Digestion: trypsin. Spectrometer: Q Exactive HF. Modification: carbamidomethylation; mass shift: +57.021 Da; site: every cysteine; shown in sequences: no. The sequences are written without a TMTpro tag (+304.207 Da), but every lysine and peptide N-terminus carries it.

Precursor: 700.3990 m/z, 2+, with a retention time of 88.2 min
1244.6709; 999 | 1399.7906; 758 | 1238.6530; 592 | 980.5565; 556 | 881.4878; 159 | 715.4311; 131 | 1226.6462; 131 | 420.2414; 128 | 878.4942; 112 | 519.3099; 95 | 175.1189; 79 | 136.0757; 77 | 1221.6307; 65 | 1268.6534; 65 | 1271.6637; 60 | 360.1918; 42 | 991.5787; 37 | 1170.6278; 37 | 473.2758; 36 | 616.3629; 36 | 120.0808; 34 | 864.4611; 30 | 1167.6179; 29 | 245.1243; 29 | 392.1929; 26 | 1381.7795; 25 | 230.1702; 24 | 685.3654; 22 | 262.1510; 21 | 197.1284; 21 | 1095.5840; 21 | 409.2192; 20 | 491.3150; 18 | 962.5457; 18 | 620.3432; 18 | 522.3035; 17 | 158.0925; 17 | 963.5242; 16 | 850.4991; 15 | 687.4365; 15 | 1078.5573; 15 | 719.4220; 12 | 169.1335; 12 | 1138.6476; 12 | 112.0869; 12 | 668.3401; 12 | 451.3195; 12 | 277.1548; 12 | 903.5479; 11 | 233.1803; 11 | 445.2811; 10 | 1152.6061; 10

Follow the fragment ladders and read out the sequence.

The precursor at m/z 700.3990, charge 2+, has a neutral mass of 1398.783 Da.

y fragments, read from the C-terminus, starting with one water and one proton (19.018):
y1 175.1189: +156.1011 = R
y2 262.1510: +87.0321 = S
y3 409.2192: +147.0682 = F
y4 522.3035: +113.0843 = L/I
y5 685.3654: +163.0619 = Y
y7 881.4878: +196.1224 = a mass that would fit P + V
y8 980.5565: +99.0687 = V
From the last y ion to the whole peptide (MH+): 419.23 = D with the terminal +304.21

b series (read from the N-terminus; start 1.007, a proton):
b1 420.2414: +419.2341 = D with the terminal +304.21
b2 519.3099: +99.0685 = V
b3 616.3629: +97.0530 = P
b4 715.4311: +99.0682 = V
b5 878.4942: +163.0631 = Y
b6 991.5787: +113.0845 = L/I
b7 1138.6476: +147.0689 = F
From the end of the b ladder to the whole peptide (MH+, less water): 243.13 = a mass that would fit R + S

The peptide DVPVYLFSR is the match, with a theoretical mass of 1398.783 Da. Note that the steps do not separate L from I.

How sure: 99%
Fragment assignments:
1399.7906	prec
980.5565	y8
881.4878	y7
715.4311	b4
420.2414	b1
878.4942	b5
519.3099	b2
175.1189	y1
136.0757	imm Y
360.1918	internal-PVY
991.5787	b6
473.2758	internal-PVYL
616.3629	b3
120.0808	imm F
864.4611	y7-NH3
245.1243	y2-NH3
392.1929	y3-NH3
685.3654	y5
262.1510	y2
409.2192	y3
491.3150	a2
962.5457	y8-H2O
620.3432	internal-PVYLF
522.3035	y4
158.0925	y1-NH3
963.5242	y8-NH3
850.4991	a5
687.4365	a4
1138.6476	b7
112.0869	imm R-NH3
668.3401	y5-NH3